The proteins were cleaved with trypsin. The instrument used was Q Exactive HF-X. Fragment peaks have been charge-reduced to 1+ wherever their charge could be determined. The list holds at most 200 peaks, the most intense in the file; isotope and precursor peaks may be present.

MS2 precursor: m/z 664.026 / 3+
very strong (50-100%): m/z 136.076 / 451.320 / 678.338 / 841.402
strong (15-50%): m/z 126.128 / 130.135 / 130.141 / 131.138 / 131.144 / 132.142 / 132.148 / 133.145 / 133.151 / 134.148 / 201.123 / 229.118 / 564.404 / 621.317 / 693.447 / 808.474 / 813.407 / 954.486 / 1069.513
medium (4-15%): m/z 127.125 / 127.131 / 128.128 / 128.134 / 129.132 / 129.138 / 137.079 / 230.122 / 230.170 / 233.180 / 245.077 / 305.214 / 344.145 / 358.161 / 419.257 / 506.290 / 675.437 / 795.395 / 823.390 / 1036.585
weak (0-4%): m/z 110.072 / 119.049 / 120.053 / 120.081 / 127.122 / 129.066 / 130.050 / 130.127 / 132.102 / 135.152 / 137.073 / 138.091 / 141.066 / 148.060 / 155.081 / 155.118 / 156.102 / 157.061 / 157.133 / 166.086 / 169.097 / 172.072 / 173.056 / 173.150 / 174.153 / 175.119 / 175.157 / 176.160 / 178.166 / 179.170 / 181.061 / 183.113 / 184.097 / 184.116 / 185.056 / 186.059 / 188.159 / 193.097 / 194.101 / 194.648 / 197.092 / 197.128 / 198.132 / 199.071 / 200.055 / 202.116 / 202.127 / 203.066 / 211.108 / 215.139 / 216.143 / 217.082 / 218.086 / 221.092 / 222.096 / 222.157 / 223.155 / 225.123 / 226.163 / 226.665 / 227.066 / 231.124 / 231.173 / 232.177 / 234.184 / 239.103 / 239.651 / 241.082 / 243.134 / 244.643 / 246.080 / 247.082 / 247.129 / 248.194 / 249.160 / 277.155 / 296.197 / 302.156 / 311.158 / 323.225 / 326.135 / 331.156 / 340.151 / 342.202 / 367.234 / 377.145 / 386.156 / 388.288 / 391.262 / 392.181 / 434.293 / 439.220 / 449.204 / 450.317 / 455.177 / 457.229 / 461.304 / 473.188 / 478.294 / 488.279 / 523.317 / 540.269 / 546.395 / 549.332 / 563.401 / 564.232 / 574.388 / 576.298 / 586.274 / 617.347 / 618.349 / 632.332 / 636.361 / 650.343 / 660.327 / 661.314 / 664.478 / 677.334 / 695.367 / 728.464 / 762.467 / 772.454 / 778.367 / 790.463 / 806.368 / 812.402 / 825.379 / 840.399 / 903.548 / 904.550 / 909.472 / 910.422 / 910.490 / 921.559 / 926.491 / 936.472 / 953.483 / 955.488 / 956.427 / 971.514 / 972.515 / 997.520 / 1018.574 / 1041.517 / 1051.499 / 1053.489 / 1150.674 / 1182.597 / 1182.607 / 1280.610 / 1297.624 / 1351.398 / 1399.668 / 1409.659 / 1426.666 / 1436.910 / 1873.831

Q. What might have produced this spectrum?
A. (tmtpro)-NSDGYIDLDELK(tmtpro) (0.99)

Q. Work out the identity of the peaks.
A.
  126.128 reporter ion
  127.122 reporter ion
  127.125 reporter ion
  127.131 reporter ion
  128.128 reporter ion
  128.134 reporter ion
  129.132 reporter ion
  129.138 reporter ion
  130.127 reporter ion
  130.135 reporter ion
  130.141 reporter ion
  131.138 reporter ion
  131.144 reporter ion
  132.142 reporter ion
  132.148 reporter ion
  133.145 reporter ion
  133.151 reporter ion
  134.148 reporter ion
  135.152 reporter ion
  136.076 imm. Y
  137.079 imm. Y 13C
  173.056 internal DG
  185.056 internal SD-H2O
  186.059 internal SD-H2O 13C
  193.097 internal GY-CO
  194.101 internal GY-CO 13C
  201.123 internal ID-CO
  202.127 internal ID-CO 13C
  203.066 internal SD
  215.139 internal EL-CO
  216.143 internal EL-CO 13C
  217.082 internal DE-CO
  218.086 internal DE-CO 13C
  221.092 internal GY
  222.096 internal GY 13C
  225.123 internal EL-H2O
  226.163 y1++
  226.665 y1++ 13C
  227.066 internal DE-H2O
  229.118 internal ID
  230.122 internal ID 13C
  231.124 internal ID 13C2
  243.134 internal EL
  245.077 internal DE
  246.080 internal DE 13C
  247.082 internal DE 13C2
  249.160 internal YI-CO
  277.155 internal YI
  305.214 cleaved tag
  340.151 internal LDE-H2O
  342.202 internal IDL
  344.145 internal DLD
  358.161 internal LDE
  391.262 a1+
  392.181 internal YID
  419.257 b1+
  434.293 y1-NH3+
  449.204 internal DGYI
  451.320 y1+
  457.229 internal IDLD
  473.188 internal DLDE
  478.294 a2+
  488.279 b2-H2O+
  506.290 b2+
  546.395 y2-H2O+
  564.404 y2+
  621.317 b3+
  650.343 a4+
  660.327 b4-H2O+
  661.314 b4-NH3+
  675.437 y3-H2O+
  678.338 b4+
  693.447 y3+
  790.463 y4-H2O+
  808.474 y4+
  813.407 a5+
  823.390 b5-H2O+
  841.402 b5+
  903.548 y5-H2O+
  904.550 y5-H2O+ 13C
  921.559 y5+
  926.491 a6+
  936.472 b6-H2O+
  954.486 b6+
  955.488 b6+ 13C
  1018.574 y6-H2O+
  1036.585 y6+
  1041.517 a7+
  1051.499 b7-H2O+
  1069.513 b7+
  1182.597 b8+
  1297.624 b9+
  1426.666 b10+

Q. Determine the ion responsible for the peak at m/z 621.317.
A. m/z 621.317, ion b3+, the first 3 residues (NSD), charge 1+.